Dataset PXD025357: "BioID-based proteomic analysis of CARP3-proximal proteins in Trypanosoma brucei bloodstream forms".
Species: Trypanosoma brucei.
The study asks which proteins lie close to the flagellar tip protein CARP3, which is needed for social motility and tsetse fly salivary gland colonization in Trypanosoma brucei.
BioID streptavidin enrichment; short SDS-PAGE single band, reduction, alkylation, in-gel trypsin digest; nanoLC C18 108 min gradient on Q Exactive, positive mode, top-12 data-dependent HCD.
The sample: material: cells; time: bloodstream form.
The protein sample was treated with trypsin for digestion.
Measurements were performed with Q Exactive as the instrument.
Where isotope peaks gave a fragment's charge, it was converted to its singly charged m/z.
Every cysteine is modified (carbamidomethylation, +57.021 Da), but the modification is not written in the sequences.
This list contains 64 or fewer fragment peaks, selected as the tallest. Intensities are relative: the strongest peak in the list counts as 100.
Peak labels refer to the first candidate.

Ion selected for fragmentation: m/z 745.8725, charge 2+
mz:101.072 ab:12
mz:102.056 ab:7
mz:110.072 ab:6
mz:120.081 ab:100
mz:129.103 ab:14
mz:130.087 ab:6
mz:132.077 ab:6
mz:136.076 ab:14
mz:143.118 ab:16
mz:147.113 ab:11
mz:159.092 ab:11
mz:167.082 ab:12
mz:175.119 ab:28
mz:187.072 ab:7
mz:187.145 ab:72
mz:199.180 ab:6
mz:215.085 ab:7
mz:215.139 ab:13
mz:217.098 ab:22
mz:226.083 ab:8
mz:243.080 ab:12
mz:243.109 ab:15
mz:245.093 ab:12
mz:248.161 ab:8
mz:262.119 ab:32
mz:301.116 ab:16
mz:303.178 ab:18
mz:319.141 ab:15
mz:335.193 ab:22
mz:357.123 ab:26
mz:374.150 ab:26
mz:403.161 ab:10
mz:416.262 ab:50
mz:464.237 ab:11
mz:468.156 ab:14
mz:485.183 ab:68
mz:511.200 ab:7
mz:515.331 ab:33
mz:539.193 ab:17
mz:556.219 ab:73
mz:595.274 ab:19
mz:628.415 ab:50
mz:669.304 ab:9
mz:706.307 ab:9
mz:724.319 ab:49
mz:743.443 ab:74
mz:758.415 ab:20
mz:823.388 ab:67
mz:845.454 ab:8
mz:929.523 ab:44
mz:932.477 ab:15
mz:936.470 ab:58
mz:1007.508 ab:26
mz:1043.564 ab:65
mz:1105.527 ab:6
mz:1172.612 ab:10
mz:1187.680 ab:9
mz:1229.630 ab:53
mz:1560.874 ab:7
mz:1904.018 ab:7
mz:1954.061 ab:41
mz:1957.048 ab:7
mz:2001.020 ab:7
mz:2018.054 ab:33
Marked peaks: 120.081: imm F, 743.443: y(6), 1043.564: y(8), 1229.630: y(10), 628.415: y(5), 416.262: y(3), 929.523: y(7), 515.331: y(4), 262.119: b(2), 175.119: y(1), 303.178: y(2), 301.116: internal NGE, 319.141: b(3), 101.072: imm Q, 245.093: b(2)-17, 159.092: imm W, 1172.612: y(9), 102.056: imm E
Hits: {"FNGENWDLVLQR": 0.99}
Molecular formula: C67H99N19O20 | Calculated monoisotopic mass: 1489.7314 Da | Error: -0.6 ppm | Explained intensity: 40% | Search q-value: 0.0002 | Protein: Flagellar attachment zone protein 1 conserved domain-containing protein (1F7.250, Q586D0) | Residues: 1221-1232 | Protein's organism: Trypanosoma brucei | Observed mass: 1489.730 Da